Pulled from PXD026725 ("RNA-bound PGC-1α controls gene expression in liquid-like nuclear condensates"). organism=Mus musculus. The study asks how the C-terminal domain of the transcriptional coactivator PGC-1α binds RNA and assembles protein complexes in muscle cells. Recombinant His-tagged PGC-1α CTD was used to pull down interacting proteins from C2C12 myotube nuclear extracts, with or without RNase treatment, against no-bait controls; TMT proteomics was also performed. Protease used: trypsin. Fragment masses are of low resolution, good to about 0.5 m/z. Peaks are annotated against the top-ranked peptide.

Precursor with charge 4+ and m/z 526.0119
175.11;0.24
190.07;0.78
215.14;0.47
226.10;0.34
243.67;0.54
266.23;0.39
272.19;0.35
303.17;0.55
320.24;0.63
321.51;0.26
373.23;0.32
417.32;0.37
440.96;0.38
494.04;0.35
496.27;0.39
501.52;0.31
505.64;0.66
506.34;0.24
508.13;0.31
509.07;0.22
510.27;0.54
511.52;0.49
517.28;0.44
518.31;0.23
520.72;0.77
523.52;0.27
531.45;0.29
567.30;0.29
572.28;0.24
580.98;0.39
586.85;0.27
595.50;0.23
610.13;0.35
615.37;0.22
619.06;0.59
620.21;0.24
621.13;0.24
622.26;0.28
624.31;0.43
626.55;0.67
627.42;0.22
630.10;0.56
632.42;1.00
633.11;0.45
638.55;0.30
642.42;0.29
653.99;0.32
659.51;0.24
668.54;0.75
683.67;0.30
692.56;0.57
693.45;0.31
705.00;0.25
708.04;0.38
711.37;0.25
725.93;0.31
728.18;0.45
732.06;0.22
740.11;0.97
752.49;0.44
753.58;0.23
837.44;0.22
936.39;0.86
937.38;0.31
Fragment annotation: 175.11 [y1], 272.19 [y2], 373.23 [y3], 510.27 [y4], 624.31 [y5], 752.49 [y6], 505.64 [y8++], 619.06 [y10++], 692.56 [y11++], 728.18 [y12++], 595.50 [y15+++], 190.07 [b1], 531.45 [b13+++], 837.44 [a7], 753.58 [y6 isotope]
Putative peptide: (ac)-M(ox)QSNKAFNLEKQNHTPR
Est. probability: 99%
Other candidates: none found
Elemental formula: C88H141N29O29S | Theoretical neutral mass: 2100.0171 Da | Explained intensity: 25% | Bonds covered: 12 of 16 | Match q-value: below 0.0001 | Measured neutral mass: 2100.018 Da | Order not fixed by the main ion series: S3-K5, N8-L9, E10-K11